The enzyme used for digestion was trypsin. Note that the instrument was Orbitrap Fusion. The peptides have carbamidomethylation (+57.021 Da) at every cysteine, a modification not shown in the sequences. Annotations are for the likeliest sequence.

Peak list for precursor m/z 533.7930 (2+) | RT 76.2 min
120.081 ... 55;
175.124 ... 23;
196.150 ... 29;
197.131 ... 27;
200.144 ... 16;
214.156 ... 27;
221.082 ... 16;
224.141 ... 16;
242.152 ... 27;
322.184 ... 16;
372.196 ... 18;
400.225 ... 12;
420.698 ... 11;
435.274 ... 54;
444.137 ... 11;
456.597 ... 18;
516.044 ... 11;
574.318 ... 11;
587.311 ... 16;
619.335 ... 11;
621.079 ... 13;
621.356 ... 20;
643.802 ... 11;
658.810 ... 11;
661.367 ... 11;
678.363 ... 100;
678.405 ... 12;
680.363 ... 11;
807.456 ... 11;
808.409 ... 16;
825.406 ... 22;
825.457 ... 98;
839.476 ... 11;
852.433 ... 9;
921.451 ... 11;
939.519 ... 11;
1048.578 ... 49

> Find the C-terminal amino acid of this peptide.
Arginine (R).

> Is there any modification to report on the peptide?
No modifications to list.

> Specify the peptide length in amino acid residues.
Residue count: 8.

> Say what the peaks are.
m/z 175.12: y1+
m/z 322.18: y2+
m/z 435.27: y3+
m/z 621.36: y4+
m/z 678.36: y5+
m/z 825.46: y6+
m/z 242.15: b2+
m/z 808.41: y6-NH3+
m/z 224.14: b2-H2O+
m/z 372.20: b3-NH3+
m/z 214.16: a2+
m/z 120.08: imm F

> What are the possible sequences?
* QLFGWLFR, probability 99%

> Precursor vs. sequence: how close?
Calculated m/z 533.7953 implies an error of -4.3 ppm.

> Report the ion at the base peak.
For m/z 678.363, the assignment is y5+: the last 5 residues (GWLFR), charge 1+.

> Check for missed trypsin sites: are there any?
Count: 0.